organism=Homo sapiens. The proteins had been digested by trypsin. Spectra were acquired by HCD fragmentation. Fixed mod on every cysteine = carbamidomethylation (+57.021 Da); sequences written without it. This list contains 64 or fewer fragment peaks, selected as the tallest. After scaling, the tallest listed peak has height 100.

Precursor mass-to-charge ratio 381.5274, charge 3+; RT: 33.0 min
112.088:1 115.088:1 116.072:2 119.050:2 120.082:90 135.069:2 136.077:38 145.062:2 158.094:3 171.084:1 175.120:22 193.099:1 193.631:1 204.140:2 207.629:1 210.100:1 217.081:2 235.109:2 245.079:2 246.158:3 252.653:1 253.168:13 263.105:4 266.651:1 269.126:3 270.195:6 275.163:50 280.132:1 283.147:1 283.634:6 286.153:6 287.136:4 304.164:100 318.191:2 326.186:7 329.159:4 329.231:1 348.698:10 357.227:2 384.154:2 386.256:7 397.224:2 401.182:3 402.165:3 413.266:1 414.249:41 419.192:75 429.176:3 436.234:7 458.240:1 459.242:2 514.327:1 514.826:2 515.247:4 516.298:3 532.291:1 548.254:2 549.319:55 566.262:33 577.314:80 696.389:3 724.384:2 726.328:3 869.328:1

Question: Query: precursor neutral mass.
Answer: 1141.560 Da, the result of (m/z minus 1.00728) times 3.

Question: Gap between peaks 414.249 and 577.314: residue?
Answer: For a gap of 163.065, the match is tyrosine (Y), with residue mass 163.063.

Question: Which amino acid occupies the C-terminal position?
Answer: R, that is, arginine.

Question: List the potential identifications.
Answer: IRSGYFDER
Probability correct: 99%
Runners-up: none

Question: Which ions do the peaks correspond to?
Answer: y1 = 175.12, y2 = 304.16, y3 = 419.19, y3 2+ = 210.10, y4 = 566.26, y4 2+ = 283.63, y8 2+ = 515.25, b2 = 270.20, b3 = 357.23, b4 = 414.25, b4 2+ = 207.63, b5 = 577.31, b6 = 724.38, y1-NH3 = 158.09, y2-H2O = 286.15, y2-NH3 = 287.14, y3-H2O = 401.18, y3-NH3 = 402.17, y4-H2O = 548.25, b2-NH3 = 253.17, b4-NH3 = 397.22, a3 = 329.23, a4 = 386.26, a5 = 549.32, a6 = 696.39, internal-SG = 145.06, internal-DE-CO = 217.08, internal-FD-CO = 235.11, internal-DE = 245.08, internal-FD = 263.11, imm(R-NH3) = 112.09, imm(F) = 120.08, imm(Y) = 136.08

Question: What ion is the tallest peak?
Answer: That's y2 at m/z 304.164, in other words the last 2 residues (ER), charge 1+.

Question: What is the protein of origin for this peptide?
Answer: Creatine kinase U-type, mitochondrial (CKMT1A, P12532), residues 149 to 157.

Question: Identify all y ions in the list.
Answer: y1, y2, y3, y4 and y8.

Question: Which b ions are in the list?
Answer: b2, b3, b4, b5 and b6.